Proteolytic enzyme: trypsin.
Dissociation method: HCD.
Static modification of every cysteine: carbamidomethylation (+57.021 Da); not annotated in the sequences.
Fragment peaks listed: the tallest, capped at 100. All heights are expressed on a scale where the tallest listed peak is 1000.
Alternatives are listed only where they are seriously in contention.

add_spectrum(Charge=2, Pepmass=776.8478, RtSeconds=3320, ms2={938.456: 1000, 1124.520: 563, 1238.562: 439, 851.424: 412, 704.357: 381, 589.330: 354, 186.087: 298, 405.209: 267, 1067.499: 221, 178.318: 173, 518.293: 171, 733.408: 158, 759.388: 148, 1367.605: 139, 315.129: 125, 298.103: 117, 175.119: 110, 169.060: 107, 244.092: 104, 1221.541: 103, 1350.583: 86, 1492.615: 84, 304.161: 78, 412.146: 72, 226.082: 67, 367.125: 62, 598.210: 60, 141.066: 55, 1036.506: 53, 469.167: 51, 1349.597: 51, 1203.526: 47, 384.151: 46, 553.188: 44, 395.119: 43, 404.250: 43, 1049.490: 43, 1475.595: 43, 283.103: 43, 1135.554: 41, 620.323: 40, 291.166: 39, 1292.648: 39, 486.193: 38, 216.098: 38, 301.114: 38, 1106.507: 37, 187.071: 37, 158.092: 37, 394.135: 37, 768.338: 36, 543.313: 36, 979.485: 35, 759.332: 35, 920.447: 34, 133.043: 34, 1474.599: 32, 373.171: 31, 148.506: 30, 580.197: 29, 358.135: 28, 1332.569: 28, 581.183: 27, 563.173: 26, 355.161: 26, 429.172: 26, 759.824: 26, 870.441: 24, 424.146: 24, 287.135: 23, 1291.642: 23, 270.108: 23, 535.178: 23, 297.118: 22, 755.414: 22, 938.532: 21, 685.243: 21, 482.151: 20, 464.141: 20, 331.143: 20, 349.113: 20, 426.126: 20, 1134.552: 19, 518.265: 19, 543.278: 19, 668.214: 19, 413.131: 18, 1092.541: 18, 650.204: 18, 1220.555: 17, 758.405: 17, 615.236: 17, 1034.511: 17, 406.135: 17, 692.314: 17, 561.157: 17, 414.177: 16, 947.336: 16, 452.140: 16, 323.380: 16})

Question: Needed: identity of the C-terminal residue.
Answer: It is arginine (R).

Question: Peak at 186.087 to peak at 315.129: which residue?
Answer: Observed difference: 129.042. Matching residue: glutamate (E). Residue mass: 129.043.

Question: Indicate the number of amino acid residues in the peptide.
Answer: It has 14 residues.

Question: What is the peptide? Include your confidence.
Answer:
1) ANENGESFDALTER (0.99)

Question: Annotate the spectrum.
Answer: 158.092 is a2, 169.060 is b2-17, 175.119 is y1, 186.087 is b2, 187.071 is GE internal, 216.098 is NE-28 internal, 226.082 is NE-18 internal, 244.092 is NE internal, 283.103 is ENG-18 internal, 287.135 is a3, 297.118 is b3-18, 298.103 is b3-17, 301.114 is ENG internal, 304.161 is y2, 315.129 is b3, 358.135 is NEN internal, 405.209 is y3, 412.146 is b4-17, 429.172 is b4, 469.167 is b5-17, 486.193 is b5, 518.293 is y4, 589.330 is y5, 598.210 is b6-17, 615.236 is b6, 685.243 is b7-17, 704.357 is y6, 768.338 is precursor-17(2+), 851.424 is y7, 920.447 is y8-18, 938.456 is y8, 947.336 is b9-17, 1049.490 is y9-18, 1067.499 is y9, 1106.507 is y10-18, 1124.520 is y10, 1220.555 is y11-18, 1221.541 is y11-17, 1238.562 is y11, 1349.597 is y12-18, 1350.583 is y12-17, 1367.605 is y12

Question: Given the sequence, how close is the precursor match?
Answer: The deviation from the calculated m/z of 776.8473 is +0.6 ppm.

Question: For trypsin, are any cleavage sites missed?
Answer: There are none.